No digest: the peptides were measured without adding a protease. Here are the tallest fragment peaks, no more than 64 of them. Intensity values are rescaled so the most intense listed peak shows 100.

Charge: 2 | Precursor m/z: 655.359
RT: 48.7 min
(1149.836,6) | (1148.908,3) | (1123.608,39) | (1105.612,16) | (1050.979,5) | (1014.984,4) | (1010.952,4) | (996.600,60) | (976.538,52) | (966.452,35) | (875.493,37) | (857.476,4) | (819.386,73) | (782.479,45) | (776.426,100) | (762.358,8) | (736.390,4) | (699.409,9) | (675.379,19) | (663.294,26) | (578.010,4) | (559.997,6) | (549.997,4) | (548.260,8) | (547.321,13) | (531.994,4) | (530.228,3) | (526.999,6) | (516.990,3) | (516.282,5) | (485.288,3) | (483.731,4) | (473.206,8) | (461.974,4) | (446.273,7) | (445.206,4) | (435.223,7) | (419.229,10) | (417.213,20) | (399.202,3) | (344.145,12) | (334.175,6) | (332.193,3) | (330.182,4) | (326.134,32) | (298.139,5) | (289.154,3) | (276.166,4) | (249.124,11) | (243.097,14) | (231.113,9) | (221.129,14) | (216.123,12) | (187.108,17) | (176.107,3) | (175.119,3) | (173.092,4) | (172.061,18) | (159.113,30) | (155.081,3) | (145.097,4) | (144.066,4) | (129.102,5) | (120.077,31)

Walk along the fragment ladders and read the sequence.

Given a precursor m/z of 655.359 and a charge of 2+, the neutral mass equals 1308.703 Da.

The y series is read from the C-terminus and starts from water plus a proton (19.018):
y1 175.119: +156.101 = R
y2 276.166: +101.047 = T
y4 446.273: +170.107 = a mass that would fit A + V, or G + L/I
y5 547.321: +101.048 = T
y6 675.379: +128.058 = Q
y7 776.426: +101.047 = T
y8 875.493: +99.067 = V
y9 976.538: +101.045 = T
y10 1123.608: +147.070 = F
End of the y ladder to MH+: 186.10 = a mass that would fit S + V

The b ions, taken from the N-terminus, build up from a proton (1.007):
b2 187.108: +186.101 = a mass that would fit S + V
b3 334.175: +147.067 = F
b4 435.223: +101.048 = T

From these steps alone: [186.101]FTVTQT[170.107]TR.

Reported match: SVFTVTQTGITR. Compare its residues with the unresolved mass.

186.101: SV, 186.100 by calculation
170.107: GI, 170.106 by calculation
The peptide's calculated mass is 1308.704 Da.

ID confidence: 0.99
Peak assignments:
y1 175.119
y2 276.166
y4 446.273
y5 547.321
y6 675.379
y7 776.426
y8 875.493
y9 976.538
y10 1123.608
b2 187.108
b3 334.175
b4 435.223
y8-H2O 857.476
b4-H2O 417.213
b5-H2O 516.282
a2 159.113
internal FT-CO 221.129
internal FT-H2O 231.113
internal FT 249.124